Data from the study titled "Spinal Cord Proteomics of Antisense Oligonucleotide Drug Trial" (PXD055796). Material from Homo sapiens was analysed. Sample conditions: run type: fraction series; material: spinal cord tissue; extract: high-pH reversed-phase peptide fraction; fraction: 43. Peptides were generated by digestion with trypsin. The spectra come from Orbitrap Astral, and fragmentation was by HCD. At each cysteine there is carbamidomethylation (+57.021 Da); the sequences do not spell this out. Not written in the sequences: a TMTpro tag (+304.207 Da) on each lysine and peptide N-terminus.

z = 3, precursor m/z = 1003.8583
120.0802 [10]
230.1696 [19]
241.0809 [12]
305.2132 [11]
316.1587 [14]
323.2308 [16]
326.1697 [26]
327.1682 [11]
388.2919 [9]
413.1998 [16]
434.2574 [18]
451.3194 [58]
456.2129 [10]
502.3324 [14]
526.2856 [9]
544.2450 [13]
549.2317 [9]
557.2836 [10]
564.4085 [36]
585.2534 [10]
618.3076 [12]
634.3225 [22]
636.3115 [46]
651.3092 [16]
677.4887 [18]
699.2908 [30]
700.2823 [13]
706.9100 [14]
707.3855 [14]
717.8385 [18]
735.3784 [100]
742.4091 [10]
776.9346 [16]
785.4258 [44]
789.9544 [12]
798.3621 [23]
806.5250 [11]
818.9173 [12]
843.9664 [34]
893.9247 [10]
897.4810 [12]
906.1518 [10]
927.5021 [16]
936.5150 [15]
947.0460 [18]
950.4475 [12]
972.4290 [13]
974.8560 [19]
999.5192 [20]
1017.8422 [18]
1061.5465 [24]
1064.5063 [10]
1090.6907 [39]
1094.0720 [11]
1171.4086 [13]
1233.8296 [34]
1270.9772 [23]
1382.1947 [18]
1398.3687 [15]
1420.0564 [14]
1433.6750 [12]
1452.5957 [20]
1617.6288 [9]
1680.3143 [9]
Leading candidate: EDSVPTGAEENVVCESPVEIIK
Confidence in the match: 90%
Alternatives: none
Mods: only the fixed ones | Calculated monoisotopic mass: 3008.5509 Da | Precursor mass error: +0.7 ppm | Bond coverage: 9 of 21 | Observed mass: 3008.553 Da
Ions assigned: 305.2132 cleaved tag, 326.1697 int PVE, 327.1682 int PTGA, 434.2574 b1+, 451.3194 y1+, 456.2129 int PTGAE, 564.4085 y2+, 585.2534 int PTGAEE, 618.3076 b3-H2O+, 636.3115 b3+, 677.4887 y3+, 707.3855 a4+, 735.3784 b4+, 806.5250 y4+, 1061.5465 b8+, 1433.6750 b11+